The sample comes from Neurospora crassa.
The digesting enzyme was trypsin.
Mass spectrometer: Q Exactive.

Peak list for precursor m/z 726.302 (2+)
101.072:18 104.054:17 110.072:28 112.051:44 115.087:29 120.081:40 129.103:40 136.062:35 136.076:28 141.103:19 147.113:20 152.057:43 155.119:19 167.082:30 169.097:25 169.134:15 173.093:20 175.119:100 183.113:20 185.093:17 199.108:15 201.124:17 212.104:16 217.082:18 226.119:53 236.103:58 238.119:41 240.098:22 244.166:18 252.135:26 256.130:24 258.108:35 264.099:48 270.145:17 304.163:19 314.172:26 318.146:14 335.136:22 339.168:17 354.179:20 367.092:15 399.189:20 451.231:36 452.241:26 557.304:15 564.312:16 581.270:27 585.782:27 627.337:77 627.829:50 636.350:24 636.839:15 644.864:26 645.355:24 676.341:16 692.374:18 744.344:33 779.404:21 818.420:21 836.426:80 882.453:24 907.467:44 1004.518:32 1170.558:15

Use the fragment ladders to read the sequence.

Precursor m/z = 726.302, charge = 2+, neutral mass = 1450.589 Da.

y ions read from the C-terminal end; the starting point is water plus a proton (19.018):
y1 175.119: +156.101 = R
y2 304.163: +129.044 = E
y3 451.231: +147.068 = F
y4 564.312: +113.081 = L/I
y5 692.374: +128.062 = Q
y6 779.404: +87.030 = S
y7 836.426: +57.022 = G
y8 907.467: +71.041 = A
y9 1004.518: +97.051 = P
Whole peptide (MH+) minus the last y ion: 447.08 = a gap of unknown composition

Partial sequence: [gap 447.08]PAGSQLFER. Mass does not tell L from I, so L stands for either.

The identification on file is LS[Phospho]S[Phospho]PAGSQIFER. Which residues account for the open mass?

447.08 = LS[Phospho]S[Phospho] (calculated 447.081)
Whole peptide: calculated 1450.589 Da, measured 1450.589.

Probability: 99%
Interpreted peaks:
m/z 101.072: imm. Q
m/z 120.081: imm. F
m/z 175.119: y1
m/z 183.113: b2-H3PO4
m/z 226.119: int. PAG
m/z 304.163: y2
m/z 451.231: y3
m/z 564.312: y4
m/z 692.374: y5
m/z 779.404: y6
m/z 818.420: y7-H2O
m/z 836.426: y7
m/z 907.467: y8
m/z 1004.518: y9